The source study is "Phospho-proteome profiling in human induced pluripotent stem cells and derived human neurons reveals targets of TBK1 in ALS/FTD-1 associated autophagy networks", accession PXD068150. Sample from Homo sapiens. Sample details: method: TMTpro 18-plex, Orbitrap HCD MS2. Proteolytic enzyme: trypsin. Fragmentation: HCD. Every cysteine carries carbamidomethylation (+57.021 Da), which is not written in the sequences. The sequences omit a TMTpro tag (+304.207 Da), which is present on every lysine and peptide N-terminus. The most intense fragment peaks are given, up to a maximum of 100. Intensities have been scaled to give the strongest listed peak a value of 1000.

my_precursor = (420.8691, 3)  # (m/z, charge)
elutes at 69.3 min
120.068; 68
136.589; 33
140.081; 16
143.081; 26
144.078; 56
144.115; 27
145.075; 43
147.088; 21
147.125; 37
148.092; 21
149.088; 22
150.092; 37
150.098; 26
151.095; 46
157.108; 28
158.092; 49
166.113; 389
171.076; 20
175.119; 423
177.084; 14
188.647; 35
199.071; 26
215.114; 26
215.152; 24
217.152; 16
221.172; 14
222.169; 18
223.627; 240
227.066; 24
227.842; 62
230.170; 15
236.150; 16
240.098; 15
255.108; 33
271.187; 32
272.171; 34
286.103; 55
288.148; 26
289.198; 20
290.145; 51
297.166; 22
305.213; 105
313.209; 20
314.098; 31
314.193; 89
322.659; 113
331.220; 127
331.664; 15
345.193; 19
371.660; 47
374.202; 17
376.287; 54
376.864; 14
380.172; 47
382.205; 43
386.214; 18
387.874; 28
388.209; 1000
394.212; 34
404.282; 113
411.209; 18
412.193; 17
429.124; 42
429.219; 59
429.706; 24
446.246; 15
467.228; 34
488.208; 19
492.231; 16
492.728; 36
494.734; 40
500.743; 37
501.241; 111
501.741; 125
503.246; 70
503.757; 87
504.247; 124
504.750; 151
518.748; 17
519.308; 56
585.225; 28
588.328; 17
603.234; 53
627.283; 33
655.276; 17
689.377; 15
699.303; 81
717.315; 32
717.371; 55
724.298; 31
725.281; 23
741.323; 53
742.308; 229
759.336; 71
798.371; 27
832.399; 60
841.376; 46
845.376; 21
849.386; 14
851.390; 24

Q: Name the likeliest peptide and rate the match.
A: VDS(+79.97)EDRR
Conf.: 99%

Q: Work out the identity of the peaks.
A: {"157.108": "y1-H2O", "158.092": "y1-NH3", "166.113": "y2²⁺", "175.119": "y1", "215.114": "y3-NH3²⁺", "223.627": "y3²⁺", "288.148": "y4²⁺", "305.213": "whole tag", "313.209": "y2-H2O", "314.193": "y2-NH3", "322.659": "y5-H3PO4²⁺", "331.220": "y2", "376.287": "a1", "380.172": "y6-H3PO4²⁺", "388.209": "parent-H3PO4³⁺", "404.282": "b1", "429.219": "y3-NH3", "446.246": "y3", "519.308": "b2", "588.328": "b3-H3PO4", "717.371": "b4-H3PO4", "759.336": "y6-H3PO4", "832.399": "b5-H3PO4"}

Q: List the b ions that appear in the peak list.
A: b1 and b2.

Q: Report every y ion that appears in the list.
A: y1, y2, y3 and y4.

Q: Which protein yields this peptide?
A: Ubiquitin carboxyl-terminal hydrolase 39 (USP39, Q53GS9), residues 95 to 101.